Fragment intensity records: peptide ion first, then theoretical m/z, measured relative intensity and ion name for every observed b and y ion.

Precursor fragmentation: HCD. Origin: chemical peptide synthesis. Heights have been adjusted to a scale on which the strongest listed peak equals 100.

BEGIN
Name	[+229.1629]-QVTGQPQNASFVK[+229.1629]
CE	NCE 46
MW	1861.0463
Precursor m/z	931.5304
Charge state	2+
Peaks
m/z=358.229; ab=100; ann=b1 / m/z=376.276; ab=31; ann=y1 / m/z=457.297; ab=32; ann=b2 / m/z=475.344; ab=12; ann=y2 / m/z=558.345; ab=20; ann=b3
m/z=615.366; ab=18; ann=b4 / m/z=622.413; ab=6; ann=y3 / m/z=709.445; ab=6; ann=y4 / m/z=743.425; ab=19; ann=b5 / m/z=780.482; ab=3; ann=y5
m/z=894.525; ab=2; ann=y6 / m/z=968.536; ab=1; ann=b7 / m/z=1119.636; ab=1; ann=y8
END

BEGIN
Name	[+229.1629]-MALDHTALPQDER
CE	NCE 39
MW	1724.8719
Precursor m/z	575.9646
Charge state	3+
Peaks
m/z=175.119; ab=25; ann=y1 / m/z=304.162; ab=95; ann=y2 / m/z=322.654; ab=10; ann=y5^2 / m/z=361.211; ab=9; ann=b1 / m/z=399.212; ab=55; ann=b5^2
m/z=419.188; ab=5; ann=y3 / m/z=432.248; ab=17; ann=b2 / m/z=449.736; ab=37; ann=b6^2 / m/z=485.255; ab=13; ann=b7^2 / m/z=541.797; ab=3; ann=b8^2
m/z=545.332; ab=13; ann=b3 / m/z=547.247; ab=6; ann=y4 / m/z=644.300; ab=72; ann=y5 / m/z=660.359; ab=100; ann=b4 / m/z=757.384; ab=16; ann=y6
m/z=797.418; ab=3; ann=b5 / m/z=828.421; ab=25; ann=y7 / m/z=898.465; ab=1; ann=b6 / m/z=929.469; ab=14; ann=y8 / m/z=969.503; ab=2; ann=b7
m/z=1082.587; ab=1; ann=b8
END

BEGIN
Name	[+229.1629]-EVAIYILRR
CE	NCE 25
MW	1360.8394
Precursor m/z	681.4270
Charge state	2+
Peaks
m/z=175.119; ab=100; ann=y1 / m/z=331.220; ab=3; ann=y2 / m/z=359.213; ab=8; ann=b1 / m/z=458.281; ab=4; ann=b2 / m/z=502.324; ab=7; ann=y8^2
m/z=529.318; ab=3; ann=b3 / m/z=594.371; ab=28; ann=b8^2 / m/z=642.402; ab=10; ann=b4 / m/z=720.452; ab=4; ann=y5 / m/z=805.466; ab=5; ann=b5
m/z=833.536; ab=2; ann=y6 / m/z=904.573; ab=4; ann=y7 / m/z=918.550; ab=5; ann=b6 / m/z=1003.641; ab=7; ann=y8 / m/z=1031.634; ab=5; ann=b7
m/z=1187.735; ab=90; ann=b8
END

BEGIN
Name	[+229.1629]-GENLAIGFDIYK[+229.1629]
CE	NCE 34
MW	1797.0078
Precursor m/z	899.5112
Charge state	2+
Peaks
m/z=287.192; ab=11; ann=b1 / m/z=376.276; ab=70; ann=y1 / m/z=416.234; ab=37; ann=b2 / m/z=530.277; ab=56; ann=b3 / m/z=539.339; ab=56; ann=y2
m/z=643.361; ab=59; ann=b4 / m/z=652.423; ab=81; ann=y3 / m/z=714.398; ab=100; ann=b5 / m/z=767.450; ab=19; ann=y4 / m/z=827.482; ab=59; ann=b6
m/z=884.504; ab=22; ann=b7 / m/z=914.518; ab=15; ann=y5 / m/z=971.540; ab=70; ann=y6 / m/z=1031.572; ab=11; ann=b8 / m/z=1084.624; ab=30; ann=y7
m/z=1146.599; ab=44; ann=b9 / m/z=1155.661; ab=26; ann=y8 / m/z=1259.683; ab=15; ann=b10 / m/z=1268.745; ab=7; ann=y9 / m/z=1382.788; ab=7; ann=y10
m/z=1422.747; ab=7; ann=b11
END

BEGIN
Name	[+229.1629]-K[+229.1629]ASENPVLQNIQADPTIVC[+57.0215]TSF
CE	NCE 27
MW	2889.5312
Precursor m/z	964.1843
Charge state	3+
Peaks
m/z=166.086; ab=6; ann=y1 / m/z=253.118; ab=8; ann=y2 / m/z=354.166; ab=6; ann=y3 / m/z=494.795; ab=8; ann=b5^2 / m/z=514.197; ab=18; ann=y4
m/z=543.321; ab=3; ann=b6^2 / m/z=587.428; ab=2; ann=b1 / m/z=592.856; ab=26; ann=b7^2 / m/z=613.265; ab=8; ann=y5 / m/z=649.398; ab=26; ann=b8^2
m/z=713.427; ab=29; ann=b9^2 / m/z=770.448; ab=39; ann=b10^2 / m/z=826.990; ab=50; ann=b11^2 / m/z=874.540; ab=2; ann=b4 / m/z=891.020; ab=35; ann=b12^2
m/z=924.450; ab=10; ann=y8 / m/z=926.538; ab=29; ann=b13^2 / m/z=984.052; ab=100; ann=b14^2 / m/z=988.583; ab=5; ann=b5 / m/z=1039.476; ab=3; ann=y9
m/z=1083.102; ab=13; ann=b16^2 / m/z=1139.644; ab=10; ann=b17^2 / m/z=1184.704; ab=6; ann=b7 / m/z=1189.178; ab=11; ann=b18^2 / m/z=1297.788; ab=5; ann=b8
END